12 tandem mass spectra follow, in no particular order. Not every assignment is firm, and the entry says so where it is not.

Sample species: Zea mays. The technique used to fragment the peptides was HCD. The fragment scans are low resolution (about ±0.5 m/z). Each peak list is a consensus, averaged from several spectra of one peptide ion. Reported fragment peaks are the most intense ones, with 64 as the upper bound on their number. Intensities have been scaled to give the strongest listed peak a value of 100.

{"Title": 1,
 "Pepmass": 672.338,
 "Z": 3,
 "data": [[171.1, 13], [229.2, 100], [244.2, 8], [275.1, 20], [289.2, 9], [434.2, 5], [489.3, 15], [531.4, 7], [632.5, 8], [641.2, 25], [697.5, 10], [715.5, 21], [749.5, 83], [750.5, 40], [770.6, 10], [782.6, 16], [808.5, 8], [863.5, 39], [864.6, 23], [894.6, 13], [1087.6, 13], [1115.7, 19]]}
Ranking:
  DILVEFPNSHNPYTVNR (prob. 0.90)
PTMs: none
Chemical formula: C90H135N25O28
Calculated monoisotopic mass: 2013.9908 Da
Residues the ladder does not order: D1-I2, L3-N8, S9-H10, P12-Y13, T14-V15, N16-R17
Identified fragments: y2 289.2, y4 489.3, y6 749.5, y7 863.5, y9 1087.6, b2 229.2, y6 M+1 750.5, y7 M+1 864.6

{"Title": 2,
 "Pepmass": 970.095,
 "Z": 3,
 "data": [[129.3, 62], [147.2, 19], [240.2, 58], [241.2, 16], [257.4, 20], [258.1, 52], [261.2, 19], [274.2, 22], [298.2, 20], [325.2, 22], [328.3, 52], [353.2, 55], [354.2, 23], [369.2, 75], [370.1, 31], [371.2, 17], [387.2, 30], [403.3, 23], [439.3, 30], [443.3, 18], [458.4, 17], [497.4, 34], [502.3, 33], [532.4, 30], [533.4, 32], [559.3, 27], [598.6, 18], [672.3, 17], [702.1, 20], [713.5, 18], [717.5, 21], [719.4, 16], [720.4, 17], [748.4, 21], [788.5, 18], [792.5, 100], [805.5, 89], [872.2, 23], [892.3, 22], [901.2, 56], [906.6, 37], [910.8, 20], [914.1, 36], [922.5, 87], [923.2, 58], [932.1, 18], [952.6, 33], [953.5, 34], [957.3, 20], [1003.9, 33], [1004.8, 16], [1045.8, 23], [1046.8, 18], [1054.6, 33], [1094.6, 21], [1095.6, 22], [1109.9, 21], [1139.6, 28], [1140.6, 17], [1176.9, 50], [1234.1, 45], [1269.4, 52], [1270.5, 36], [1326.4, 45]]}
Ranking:
  EQLADDETADELQ(+0.98)QQVHEDTDHVNK (prob. 0.35)
  EQLADDETADELQQQ(+0.98)VHEDTDHVNK (prob. 0.35)
  EQLADDETADELQQ(+0.98)QVHEDTDHVNK (prob. 0.30)
Identified fragments under the best match: y1 147.2, y2 261.2, y4 497.4, y6 713.5, y8 957.3, y9 1094.6, y15^2 910.8, y17^2 1003.9, y18^2 1054.6, y20^2 1176.9, y21^2 1234.1, y22^2 1269.4, y23^2 1326.4, b2 258.1, b6 672.3, b3-H2O 353.2

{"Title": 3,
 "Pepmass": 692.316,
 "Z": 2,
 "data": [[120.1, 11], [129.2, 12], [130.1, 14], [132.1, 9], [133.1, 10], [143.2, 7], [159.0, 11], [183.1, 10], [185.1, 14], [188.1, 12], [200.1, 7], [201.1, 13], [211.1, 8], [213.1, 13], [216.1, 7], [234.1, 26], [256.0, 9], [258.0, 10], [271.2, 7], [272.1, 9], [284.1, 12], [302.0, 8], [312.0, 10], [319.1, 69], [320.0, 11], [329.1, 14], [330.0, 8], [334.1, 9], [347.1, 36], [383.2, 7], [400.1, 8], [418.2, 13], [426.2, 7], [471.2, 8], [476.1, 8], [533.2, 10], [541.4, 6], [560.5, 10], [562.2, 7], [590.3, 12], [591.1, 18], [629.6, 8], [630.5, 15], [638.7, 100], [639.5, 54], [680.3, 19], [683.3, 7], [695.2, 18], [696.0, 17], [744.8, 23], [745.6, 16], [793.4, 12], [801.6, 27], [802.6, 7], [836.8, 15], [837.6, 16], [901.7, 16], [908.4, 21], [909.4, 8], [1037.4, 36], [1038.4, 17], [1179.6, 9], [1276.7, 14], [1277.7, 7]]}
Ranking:
  C(+57.02)WEDIFDAISK (prob. 0.99)
PTMs: carbamidomethylation on C1
Chemical formula: C62H90N14O20S
Calculated monoisotopic mass: 1382.6177 Da
Residues the ladder does not order: C1-W2, A8-I9, S10-K11
Identified fragments: y2 234.1, y4 418.2, y5 533.2, y6 680.3, y7 793.4, y8 908.4, y9 1037.4, b3 476.1, b4 591.1, y2-H2O 216.1, y4-H2O 400.1, b2-H2O 329.1, a1 133.1, a2 319.1, b2 or y3 347.1, precursor-H2O^2 683.3, immonium F 120.1, immonium W 159.0, y8 M+1 909.4, y9 M+1 1038.4

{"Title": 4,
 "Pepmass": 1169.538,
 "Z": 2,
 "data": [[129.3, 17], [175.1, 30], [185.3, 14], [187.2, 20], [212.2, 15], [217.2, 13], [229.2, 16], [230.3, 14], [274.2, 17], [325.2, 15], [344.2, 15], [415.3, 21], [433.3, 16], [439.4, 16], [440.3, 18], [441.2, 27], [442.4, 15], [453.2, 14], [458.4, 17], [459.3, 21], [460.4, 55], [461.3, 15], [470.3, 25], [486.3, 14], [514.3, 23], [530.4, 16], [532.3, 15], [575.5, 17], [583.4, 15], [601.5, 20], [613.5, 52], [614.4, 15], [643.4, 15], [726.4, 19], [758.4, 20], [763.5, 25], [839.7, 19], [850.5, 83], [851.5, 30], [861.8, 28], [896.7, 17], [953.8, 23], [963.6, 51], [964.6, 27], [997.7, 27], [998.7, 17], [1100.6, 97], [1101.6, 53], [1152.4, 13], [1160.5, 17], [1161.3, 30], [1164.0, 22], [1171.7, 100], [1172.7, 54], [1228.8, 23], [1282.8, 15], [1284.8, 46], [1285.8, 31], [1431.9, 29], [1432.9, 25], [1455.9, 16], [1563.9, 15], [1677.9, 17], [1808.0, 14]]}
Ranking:
  ESTDVEDMFLAHISGMDTLAR (prob. 0.99)
PTMs: none
Chemical formula: C98H156N26O36S2
Calculated monoisotopic mass: 2337.0617 Da
Residues the ladder does not order: E1-S2, T3-D4, D7-M8, G15-M16, T18-A20
Identified fragments: y1 175.1, y4 460.4, y5 575.5, y7 763.5, y8 850.5, y9 963.6, y10 1100.6, y11 1171.7, y12 1284.8, y13 1431.9, y15 1677.9, y15^2 839.7, y17^2 953.8, b2 217.2, b4 433.3, b5 532.3, y2-NH3 229.2, b4-H2O 415.3, b5-H2O 514.3, b7-H2O 758.4, precursor-H2O^2 1160.5, y4 M+1 461.3, y8 M+1 851.5, y9 M+1 964.6, y10 M+1 1101.6, y11 M+1 1172.7, y12 M+1 1285.8, y13 M+1 1432.9

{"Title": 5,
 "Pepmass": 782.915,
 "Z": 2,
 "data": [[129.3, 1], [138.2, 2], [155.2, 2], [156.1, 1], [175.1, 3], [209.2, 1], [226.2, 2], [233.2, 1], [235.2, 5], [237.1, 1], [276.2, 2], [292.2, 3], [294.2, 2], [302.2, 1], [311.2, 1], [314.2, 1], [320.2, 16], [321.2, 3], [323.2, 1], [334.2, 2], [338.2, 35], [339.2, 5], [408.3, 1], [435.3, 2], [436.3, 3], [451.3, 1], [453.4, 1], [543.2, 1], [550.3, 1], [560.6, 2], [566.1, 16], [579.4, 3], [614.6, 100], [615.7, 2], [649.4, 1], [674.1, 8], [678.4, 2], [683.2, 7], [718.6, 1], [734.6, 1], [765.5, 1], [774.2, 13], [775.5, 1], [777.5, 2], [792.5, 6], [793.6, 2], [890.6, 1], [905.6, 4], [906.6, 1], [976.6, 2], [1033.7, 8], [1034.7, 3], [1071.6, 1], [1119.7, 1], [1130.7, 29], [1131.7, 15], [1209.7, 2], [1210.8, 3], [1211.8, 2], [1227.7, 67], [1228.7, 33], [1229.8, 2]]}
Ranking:
  EAHPPGAINVQIYR (prob. 0.99)
PTMs: none
Chemical formula: C70H109N21O20
Calculated monoisotopic mass: 1563.8158 Da
Residues the ladder does not order: E1-A2, N9-V10, Q11-Y13
Identified fragments: y1 175.1, y4 579.4, y6 792.5, y7 905.6, y8 976.6, y9 1033.7, y10 1130.7, y10^2 566.1, y11 1227.7, y12^2 683.2, b3-H2O 320.2, b3 or y2 338.2, y11^2 or b12^2 614.6, precursor-H2O^2 774.2, y6 M+1 793.6, y7 M+1 906.6, y9 M+1 1034.7, y10 M+1 1131.7, y11 M+1 1228.7

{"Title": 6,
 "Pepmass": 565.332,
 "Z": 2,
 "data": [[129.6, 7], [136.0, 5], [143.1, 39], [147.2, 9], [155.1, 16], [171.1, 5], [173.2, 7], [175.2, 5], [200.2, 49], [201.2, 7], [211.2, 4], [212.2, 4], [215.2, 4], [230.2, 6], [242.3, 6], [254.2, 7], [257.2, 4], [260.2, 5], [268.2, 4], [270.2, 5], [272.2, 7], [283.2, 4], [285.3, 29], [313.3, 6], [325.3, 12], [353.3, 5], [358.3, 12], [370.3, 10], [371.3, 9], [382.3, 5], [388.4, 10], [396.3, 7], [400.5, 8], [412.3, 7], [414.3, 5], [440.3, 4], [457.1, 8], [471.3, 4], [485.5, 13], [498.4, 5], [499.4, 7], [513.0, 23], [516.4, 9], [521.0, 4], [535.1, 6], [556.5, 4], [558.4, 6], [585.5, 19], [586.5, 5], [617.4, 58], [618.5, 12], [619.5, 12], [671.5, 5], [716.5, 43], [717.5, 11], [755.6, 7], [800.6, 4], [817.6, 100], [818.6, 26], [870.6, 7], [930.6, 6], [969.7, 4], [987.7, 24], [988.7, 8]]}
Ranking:
  AAGLTVTQQIK (prob. 0.99)
PTMs: none
Chemical formula: C49H88N14O16
Calculated monoisotopic mass: 1128.6503 Da
Residues the ladder does not order: none
Identified fragments: y1 147.2, y2 260.2, y3 388.4, y4 516.4, y5 617.4, y6 716.5, y7 817.6, y8 930.6, y9 987.7, b2 143.1, b3 200.2, b4 313.3, b5 414.3, b9 870.6, y2-H2O 242.3, y3-H2O 370.3, y4-H2O 498.4, y4-NH3 499.4, y7-NH3 800.6, y7-H2O^2 400.5, y9-H2O 969.7, b5-H2O 396.3, a4 285.3, precursor-H2O^2 556.5, y5 M+1 618.5, y6 M+1 717.5, y7 M+1 818.6, y9 M+1 988.7

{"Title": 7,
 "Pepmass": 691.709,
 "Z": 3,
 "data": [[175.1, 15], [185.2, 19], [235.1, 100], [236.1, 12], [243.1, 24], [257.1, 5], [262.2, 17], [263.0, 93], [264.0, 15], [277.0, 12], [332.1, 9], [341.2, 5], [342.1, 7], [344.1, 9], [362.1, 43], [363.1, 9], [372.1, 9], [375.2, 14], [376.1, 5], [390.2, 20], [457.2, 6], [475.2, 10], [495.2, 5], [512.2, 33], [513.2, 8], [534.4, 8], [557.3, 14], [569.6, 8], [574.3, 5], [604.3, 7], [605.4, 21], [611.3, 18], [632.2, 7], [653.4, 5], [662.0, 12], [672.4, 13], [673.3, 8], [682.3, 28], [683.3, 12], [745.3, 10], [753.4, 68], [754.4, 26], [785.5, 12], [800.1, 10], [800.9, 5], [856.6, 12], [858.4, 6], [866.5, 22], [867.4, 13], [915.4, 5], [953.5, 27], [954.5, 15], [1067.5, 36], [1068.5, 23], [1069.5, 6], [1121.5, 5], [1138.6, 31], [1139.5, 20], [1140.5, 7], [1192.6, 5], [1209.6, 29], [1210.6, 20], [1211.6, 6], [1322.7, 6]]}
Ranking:
  DFVLEFLAANSIAAVHLSR (prob. 0.99)
PTMs: none
Chemical formula: C95H149N25O27
Calculated monoisotopic mass: 2072.1055 Da
Residues the ladder does not order: D1-F2, E5-F6
Identified fragments: y1 175.1, y2 262.2, y3 375.2, y4 512.2, y4^2 257.1, y5 611.3, y6 682.3, y6^2 342.1, y7 753.4, y8 866.5, y9 953.5, y10 1067.5, y10^2 534.4, y11 1138.6, y11^2 569.6, y12 1209.6, y12^2 605.4, y13 1322.7, y13^2 662.0, y15^2 800.1, y16^2 856.6, b2 263.0, b3 362.1, b4 475.2, y11-NH3 1121.5, y12-NH3 1192.6, b3-H2O 344.1, b4-H2O 457.2, a2 235.1, b3 M+1 363.1, y3 M+1 376.1, y4 M+1 513.2, y6 M+1 683.3, y7 M+1 754.4, y8 M+1 867.4, y9 M+1 954.5, y10 M+1 1068.5, y11 M+1 1139.5, y12 M+1 1210.6

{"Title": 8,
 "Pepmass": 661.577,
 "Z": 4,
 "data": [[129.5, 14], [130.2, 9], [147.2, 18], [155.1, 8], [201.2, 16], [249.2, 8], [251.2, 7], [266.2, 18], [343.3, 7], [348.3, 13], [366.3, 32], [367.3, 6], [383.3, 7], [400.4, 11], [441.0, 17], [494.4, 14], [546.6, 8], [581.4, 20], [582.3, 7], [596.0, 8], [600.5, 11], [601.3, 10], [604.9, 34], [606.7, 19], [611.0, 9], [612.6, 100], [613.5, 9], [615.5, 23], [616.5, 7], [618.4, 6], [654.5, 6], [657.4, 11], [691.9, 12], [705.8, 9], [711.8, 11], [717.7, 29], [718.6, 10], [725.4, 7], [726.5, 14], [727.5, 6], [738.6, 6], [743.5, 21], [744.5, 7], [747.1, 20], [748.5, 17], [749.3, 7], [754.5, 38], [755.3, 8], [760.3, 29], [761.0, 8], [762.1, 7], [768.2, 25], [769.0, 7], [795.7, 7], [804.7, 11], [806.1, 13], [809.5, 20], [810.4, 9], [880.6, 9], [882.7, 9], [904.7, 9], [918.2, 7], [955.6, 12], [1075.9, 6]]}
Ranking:
  DLHQSLDARPTVSNNDHQSQGPVK (prob. 0.99)
PTMs: none
Chemical formula: C109H175N37O40
Calculated monoisotopic mass: 2642.2797 Da
Residues the ladder does not order: D1-L2, L6-D7, A8-R9, P10-D16, S19-Q20, P22-V23
Identified fragments: y1 147.2, y3 343.3, y4 400.4, y6 615.5, y7 743.5, y8 880.6, y15^2 804.7, y17^2 918.2, y20^2 1075.9, y20^3 717.7, y21^3 760.3, y22^3 806.1, b3 366.3, b4 494.4, b5 581.4, b7 809.5, y4-NH3 383.3, y7-NH3 726.5, y14-H2O^2 747.1, a2 201.2, b8^2 or y8^2 441.0, y17^3 or y11^2 612.6, y16^2 or b16^2 882.7, precursor-H2O^4 657.4, b3 M+1 367.3, b5 M+1 582.3, y6 M+1 616.5, y7-NH3 M+1 727.5, y7 M+1 744.5, b7 M+1 810.4

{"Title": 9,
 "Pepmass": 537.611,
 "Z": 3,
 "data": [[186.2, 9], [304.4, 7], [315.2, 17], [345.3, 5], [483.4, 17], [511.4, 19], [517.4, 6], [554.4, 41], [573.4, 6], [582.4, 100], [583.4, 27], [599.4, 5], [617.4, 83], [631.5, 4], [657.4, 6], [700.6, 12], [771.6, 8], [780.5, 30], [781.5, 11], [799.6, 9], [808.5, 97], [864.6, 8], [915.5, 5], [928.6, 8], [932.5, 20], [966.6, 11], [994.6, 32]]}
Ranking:
  ASRPVAPEWWQGAR (prob. 0.90)
PTMs: none
Chemical formula: C73H107N23O19
Calculated monoisotopic mass: 1609.8114 Da
Residues the ladder does not order: A1-R3, P4-V5, W10-R14
Identified fragments: y5 617.4, y7 932.5, b3 315.2, b5 511.4, b6 582.4, b8 808.5, b9 994.6, y5-H2O 599.4, y7-NH3 915.5, a5 483.4, a6 554.4, a9 966.6, b6 M+1 583.4

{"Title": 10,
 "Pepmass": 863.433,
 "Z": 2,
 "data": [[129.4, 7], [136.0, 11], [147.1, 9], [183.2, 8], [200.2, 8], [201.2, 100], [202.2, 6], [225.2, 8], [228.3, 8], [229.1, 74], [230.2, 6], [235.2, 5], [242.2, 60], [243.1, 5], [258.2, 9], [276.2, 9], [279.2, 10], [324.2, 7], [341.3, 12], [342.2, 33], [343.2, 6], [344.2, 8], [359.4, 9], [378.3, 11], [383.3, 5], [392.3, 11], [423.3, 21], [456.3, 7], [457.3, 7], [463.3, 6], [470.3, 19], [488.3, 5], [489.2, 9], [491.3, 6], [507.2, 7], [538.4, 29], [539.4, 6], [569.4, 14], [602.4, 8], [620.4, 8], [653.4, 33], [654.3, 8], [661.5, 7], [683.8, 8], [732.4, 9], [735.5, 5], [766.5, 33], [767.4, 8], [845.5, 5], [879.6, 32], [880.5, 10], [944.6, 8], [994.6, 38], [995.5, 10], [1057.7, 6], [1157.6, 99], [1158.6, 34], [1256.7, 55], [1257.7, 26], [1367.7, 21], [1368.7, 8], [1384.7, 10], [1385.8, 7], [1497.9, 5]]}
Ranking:
  DILQVYDILDDFEK (prob. 0.99)
PTMs: none
Chemical formula: C79H120N16O27
Calculated monoisotopic mass: 1724.8509 Da
Residues the ladder does not order: D1-I2
Identified fragments: y1 147.1, y2 276.2, y3 423.3, y4 538.4, y5 653.4, y6 766.5, y7 879.6, y8 994.6, y9 1157.6, y10 1256.7, y11 1384.7, y12 1497.9, b2 229.1, b3 342.2, b4 470.3, b5 569.4, b6 732.4, y2-H2O 258.2, y11-NH3 1367.7, b3-H2O 324.2, a2 201.2, immonium Y 136.0, y4 M+1 539.4, y5 M+1 654.3, y6 M+1 767.4, y7 M+1 880.5, y8 M+1 995.5, y9 M+1 1158.6, y10 M+1 1257.7, y11-NH3 M+1 1368.7, y11 M+1 1385.8

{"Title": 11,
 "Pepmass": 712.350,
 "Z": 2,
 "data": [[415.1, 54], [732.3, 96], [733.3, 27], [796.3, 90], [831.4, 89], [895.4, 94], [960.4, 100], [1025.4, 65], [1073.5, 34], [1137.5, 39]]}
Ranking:
  AGGTIEVM(+15.99)GLM(+15.99)QGK (prob. 0.60)
Identified fragments: y7 796.3, y8 895.4, y10 1137.5

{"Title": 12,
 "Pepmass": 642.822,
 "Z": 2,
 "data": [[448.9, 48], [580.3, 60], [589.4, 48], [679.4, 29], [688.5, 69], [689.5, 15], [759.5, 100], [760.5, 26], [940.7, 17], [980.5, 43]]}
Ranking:
  C(+57.02)EVHAVSVDLR (prob. 0.90)
PTMs: carbamidomethylation on C1
Chemical formula: C53H89N17O18S
Calculated monoisotopic mass: 1283.6292 Da
Residues the ladder does not order: C1-V3, S7-R11
Identified fragments: y5 589.4, y6 688.5, y7 759.5, y8^2 448.9, b6-NH3 679.4, y6 M+1 689.5, y7 M+1 760.5